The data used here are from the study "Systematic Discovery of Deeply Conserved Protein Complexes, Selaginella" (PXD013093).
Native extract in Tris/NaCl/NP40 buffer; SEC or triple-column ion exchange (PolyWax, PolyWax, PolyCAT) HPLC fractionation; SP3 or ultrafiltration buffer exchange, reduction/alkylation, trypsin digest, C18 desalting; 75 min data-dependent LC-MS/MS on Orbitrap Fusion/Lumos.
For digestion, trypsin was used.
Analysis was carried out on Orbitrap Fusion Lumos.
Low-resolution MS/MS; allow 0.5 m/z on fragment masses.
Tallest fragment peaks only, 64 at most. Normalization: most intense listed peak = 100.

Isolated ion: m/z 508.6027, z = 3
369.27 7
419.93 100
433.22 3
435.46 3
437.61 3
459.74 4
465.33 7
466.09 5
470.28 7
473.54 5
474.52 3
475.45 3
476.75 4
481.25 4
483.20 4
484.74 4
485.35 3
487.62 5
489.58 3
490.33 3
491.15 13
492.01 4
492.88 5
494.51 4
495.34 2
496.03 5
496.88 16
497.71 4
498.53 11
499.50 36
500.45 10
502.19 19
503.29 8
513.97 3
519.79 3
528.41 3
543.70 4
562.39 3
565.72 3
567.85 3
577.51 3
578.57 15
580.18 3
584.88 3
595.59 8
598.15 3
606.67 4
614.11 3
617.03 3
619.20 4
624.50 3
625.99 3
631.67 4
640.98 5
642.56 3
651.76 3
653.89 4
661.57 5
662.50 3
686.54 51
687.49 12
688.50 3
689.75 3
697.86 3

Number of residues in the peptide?
13 residues in total.

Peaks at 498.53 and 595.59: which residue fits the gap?
A gap of 97.06 fits proline (P), residue mass 97.05.

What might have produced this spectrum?
RLAETDSRPEPPR
Confidence: probable, 85%
Close rivals: something else [unlikely, 15%]

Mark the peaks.
419.93 -> y7++ | 498.53 -> y4 | 578.57 -> b10++ | 595.59 -> y5 | 686.54 -> b6 | 687.49 -> b6 iso1

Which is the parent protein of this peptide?
Rab family GTPase (Rab8b-1, D8QS43), residues 180 to 192.

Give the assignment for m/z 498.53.
m/z 498.53 = y4; the last 4 residues (EPPR), charge 1+.

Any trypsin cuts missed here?
After R1; 1 in total.

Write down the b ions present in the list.
b6 and b10.